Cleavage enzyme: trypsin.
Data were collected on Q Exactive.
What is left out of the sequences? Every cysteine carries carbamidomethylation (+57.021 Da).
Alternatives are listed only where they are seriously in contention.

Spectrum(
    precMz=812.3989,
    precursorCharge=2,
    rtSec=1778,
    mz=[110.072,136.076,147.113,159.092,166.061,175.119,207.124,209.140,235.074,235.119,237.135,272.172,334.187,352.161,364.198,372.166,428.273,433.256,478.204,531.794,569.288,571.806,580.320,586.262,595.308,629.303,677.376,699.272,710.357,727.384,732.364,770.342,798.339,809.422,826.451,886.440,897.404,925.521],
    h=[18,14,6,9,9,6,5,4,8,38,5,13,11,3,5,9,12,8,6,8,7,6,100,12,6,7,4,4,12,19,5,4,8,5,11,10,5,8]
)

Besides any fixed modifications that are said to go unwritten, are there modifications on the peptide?
No modifications to list.

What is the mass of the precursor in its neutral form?
Applying (m/z − 1.00728) × 2 yields 1622.783 Da.

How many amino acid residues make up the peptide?
14 residues long.

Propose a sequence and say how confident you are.
GEYDPHVVPSDRPR
How sure: 0.99

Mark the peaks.
175.119 is y1 | 272.172 is y2 | 428.273 is y3 | 727.384 is y6 | 826.451 is y7 | 925.521 is y8 | 531.794 is y9 2+ | 580.320 is y10 2+ | 699.272 is b6 | 798.339 is b7 | 897.404 is b8 | 710.357 is y6-NH3 | 809.422 is y7-NH3 | 571.806 is y10-NH3 2+ | 770.342 is a7 | 207.124 is internal PH-CO | 209.140 is internal HV-CO | 235.119 is internal PH | 237.135 is internal HV | 334.187 is internal PHV | 433.256 is internal PHVV | 110.072 is imm(H) | 136.076 is imm(Y)

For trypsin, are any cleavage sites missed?
Missed cleavages: none.

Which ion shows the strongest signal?
The ion y10 2+ accounts for m/z 580.320: the last 10 residues (PHVVPSDRPR), charge 2+.

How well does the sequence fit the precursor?
Calculation gives m/z 812.3973, hence an error of +1.9 ppm.